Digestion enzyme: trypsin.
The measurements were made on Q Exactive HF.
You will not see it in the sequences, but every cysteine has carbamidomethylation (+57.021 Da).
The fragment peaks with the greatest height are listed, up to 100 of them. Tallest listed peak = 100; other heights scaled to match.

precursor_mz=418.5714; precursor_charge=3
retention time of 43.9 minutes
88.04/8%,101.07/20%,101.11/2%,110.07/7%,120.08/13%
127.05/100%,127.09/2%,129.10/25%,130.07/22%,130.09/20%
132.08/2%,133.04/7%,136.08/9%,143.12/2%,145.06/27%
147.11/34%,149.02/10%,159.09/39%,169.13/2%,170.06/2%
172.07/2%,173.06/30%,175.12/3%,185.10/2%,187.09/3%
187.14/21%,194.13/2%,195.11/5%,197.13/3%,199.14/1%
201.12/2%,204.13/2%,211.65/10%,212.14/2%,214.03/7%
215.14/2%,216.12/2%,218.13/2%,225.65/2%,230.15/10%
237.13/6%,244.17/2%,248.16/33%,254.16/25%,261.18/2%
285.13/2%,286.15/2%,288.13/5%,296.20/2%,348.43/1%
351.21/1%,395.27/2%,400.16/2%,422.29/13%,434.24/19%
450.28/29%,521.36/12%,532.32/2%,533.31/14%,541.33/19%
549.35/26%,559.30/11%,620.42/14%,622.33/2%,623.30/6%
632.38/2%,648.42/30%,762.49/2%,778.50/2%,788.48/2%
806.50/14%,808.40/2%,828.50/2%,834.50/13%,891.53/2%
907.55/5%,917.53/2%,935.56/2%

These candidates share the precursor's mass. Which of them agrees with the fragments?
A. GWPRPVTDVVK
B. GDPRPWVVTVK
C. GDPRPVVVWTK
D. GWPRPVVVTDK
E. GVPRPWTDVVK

Candidate C: GDPRPVVVWTK. Matched b and y ions stand at 1 for A, 5 for B, 9 for C, 2 for D and 1 for E.

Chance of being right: 99%
Interpreted peaks:
D immonium: 88.04
K immonium: 101.11
y1-H2O: 129.10
y1-NH3: 130.09
a2: 145.06
y1: 147.11
W immonium: 159.09
b2: 173.06
y2-H2O: 230.15
y2: 248.16
internal PVV: 296.20
internal PVVV: 395.27
y3: 434.24
internal PRPV: 450.28
y9-H2O²⁺: 532.32
y4: 533.31
y9²⁺: 541.33
internal PRPVV: 549.35
b6: 622.33
y5: 632.38
internal PRPVVV: 648.42
y7: 828.50